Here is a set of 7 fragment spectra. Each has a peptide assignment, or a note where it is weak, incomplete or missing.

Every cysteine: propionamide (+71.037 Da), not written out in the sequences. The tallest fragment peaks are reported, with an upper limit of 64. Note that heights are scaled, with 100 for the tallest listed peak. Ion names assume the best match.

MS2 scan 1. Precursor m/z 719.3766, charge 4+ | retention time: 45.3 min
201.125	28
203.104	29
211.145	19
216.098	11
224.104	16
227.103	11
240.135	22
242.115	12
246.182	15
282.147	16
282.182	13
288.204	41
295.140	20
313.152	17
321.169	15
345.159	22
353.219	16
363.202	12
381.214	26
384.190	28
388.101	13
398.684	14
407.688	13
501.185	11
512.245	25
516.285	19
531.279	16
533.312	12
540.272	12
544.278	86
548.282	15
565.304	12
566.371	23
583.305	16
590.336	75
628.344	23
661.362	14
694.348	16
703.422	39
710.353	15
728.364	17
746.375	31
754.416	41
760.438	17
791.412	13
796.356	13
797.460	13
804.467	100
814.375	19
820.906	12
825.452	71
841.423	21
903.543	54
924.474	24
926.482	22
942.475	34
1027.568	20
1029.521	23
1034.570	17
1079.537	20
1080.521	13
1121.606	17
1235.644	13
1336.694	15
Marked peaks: 203.104: b(2), 216.098: internal GSA, 224.104: internal PGS-H2O, 242.115: internal PGS, 246.182: y(2), 282.147: b(3)-H2O, 282.182: internal PLA, 313.152: internal APGS, 345.159: internal LGC, 381.214: internal PPSV, 384.190: internal PGSAA, 512.245: internal PGSAAQ, 516.285: y(4)-NH3, 533.312: y(4), 544.278: internal PPSVY, 565.304: b(6)-H2O, 583.305: b(6), 590.336: y(5), 703.422: y(6), 728.364: b(7)-H2O, 746.375: b(7), 804.467: y(7), 903.543: y(8), 924.474: y(18)++, 1034.570: y(9), 1121.606: y(10), 1235.644: y(11), 1336.694: y(12)
Interpretation: TTPPSVYPLAPGSAAQTNSMVTLGCLVK (prob. 99%)

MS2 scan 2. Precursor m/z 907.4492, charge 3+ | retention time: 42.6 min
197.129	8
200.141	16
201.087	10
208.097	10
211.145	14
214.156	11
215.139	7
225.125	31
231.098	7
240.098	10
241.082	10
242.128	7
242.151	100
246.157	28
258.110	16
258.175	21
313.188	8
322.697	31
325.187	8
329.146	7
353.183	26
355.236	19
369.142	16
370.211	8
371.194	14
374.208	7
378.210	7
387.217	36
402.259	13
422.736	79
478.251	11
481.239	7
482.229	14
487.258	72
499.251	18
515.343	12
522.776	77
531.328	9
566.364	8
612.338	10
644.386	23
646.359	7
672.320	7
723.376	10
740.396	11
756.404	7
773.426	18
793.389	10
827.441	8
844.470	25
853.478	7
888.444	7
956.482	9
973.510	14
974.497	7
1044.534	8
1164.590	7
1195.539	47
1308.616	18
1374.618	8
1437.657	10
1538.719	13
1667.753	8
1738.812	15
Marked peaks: 246.157: y(2), 258.175: y(4)++, 322.697: y(5)++, 422.736: y(7)++, 478.251: y(8)-H2O++, 487.258: y(8)++, 515.343: y(4), 644.386: y(5), 827.441: y(7)-NH3, 844.470: y(7), 956.482: y(8)-NH3, 973.510: y(8)
Interpretation: DPTKFQHQGFGM[Oxidation]LLMEEAERIAR (prob. 35%); else DPTKFQHQGFGMLLM[Oxidation]EEAERIAR (prob. 20%); else something unlisted (prob. 45%)
These differ only in where the modification sits.

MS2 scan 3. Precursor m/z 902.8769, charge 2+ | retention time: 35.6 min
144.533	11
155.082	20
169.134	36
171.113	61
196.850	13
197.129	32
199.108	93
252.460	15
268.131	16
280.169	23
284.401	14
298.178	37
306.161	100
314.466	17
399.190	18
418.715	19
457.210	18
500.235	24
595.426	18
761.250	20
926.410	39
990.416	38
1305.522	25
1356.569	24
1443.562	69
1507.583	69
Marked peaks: 169.134: internal PV-CO, 171.113: a(2), 197.129: internal PV, 199.108: b(2), 280.169: b(3)-H2O, 298.178: b(3), 306.161: y(2), 399.190: internal PVSD, 500.235: b(5), 926.410: y(8)-CH4SO, 990.416: y(8), 1305.522: y(11), 1507.583: y(13)
Interpretation: TPVSDDAESTSM[Oxidation]FDMR (prob. 90%)

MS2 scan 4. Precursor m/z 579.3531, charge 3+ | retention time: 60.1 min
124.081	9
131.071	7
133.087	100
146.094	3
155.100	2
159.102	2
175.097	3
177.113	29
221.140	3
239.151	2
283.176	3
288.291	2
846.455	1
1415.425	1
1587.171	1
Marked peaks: -
Interpretation: unassigned

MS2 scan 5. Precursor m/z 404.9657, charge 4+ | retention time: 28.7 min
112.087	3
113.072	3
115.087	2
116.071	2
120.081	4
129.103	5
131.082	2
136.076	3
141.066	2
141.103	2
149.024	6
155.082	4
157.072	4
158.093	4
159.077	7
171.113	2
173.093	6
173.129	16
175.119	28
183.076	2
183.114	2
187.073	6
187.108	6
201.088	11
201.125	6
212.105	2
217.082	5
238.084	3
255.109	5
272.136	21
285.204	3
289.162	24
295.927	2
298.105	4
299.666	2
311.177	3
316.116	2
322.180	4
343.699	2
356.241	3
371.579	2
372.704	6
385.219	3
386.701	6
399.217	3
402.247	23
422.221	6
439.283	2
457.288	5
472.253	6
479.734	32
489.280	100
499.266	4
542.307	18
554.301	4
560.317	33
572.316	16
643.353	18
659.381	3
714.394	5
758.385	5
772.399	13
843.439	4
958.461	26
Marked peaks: 112.087: imm. R-NH3, 120.081: imm. F, 131.082: a(2), 141.066: b(2)-H2O, 158.093: b(3)++, 159.077: b(2), 175.119: y(1), 272.136: y(2)-NH3, 289.162: y(2), 385.219: y(3)-NH3, 402.247: y(3), 542.307: b(5)
Interpretation: SARVQFHLM[Oxidation]ELNR (prob. 75%); else something unlisted (prob. 25%)

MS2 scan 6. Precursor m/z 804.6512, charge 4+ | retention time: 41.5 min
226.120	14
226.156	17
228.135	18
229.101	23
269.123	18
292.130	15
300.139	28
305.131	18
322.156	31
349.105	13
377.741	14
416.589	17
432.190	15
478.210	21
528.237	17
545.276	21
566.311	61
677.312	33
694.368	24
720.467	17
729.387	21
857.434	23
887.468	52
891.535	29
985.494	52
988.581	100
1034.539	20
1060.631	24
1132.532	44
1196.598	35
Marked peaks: -
Interpretation: no reliable match

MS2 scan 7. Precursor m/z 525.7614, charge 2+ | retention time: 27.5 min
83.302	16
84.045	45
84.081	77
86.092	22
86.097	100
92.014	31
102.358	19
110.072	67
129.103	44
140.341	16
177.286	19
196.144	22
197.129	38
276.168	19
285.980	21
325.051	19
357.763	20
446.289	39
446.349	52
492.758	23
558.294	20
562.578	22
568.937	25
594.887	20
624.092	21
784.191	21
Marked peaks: -
Interpretation: not identified

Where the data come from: This sample is of Homo sapiens origin. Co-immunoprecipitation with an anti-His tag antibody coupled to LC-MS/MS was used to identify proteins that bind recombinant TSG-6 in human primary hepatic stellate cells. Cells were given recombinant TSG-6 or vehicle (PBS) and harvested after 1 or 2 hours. Enzyme used for proteolysis: trypsin. Instrument used: Orbitrap Fusion. Fragmentation used: HCD.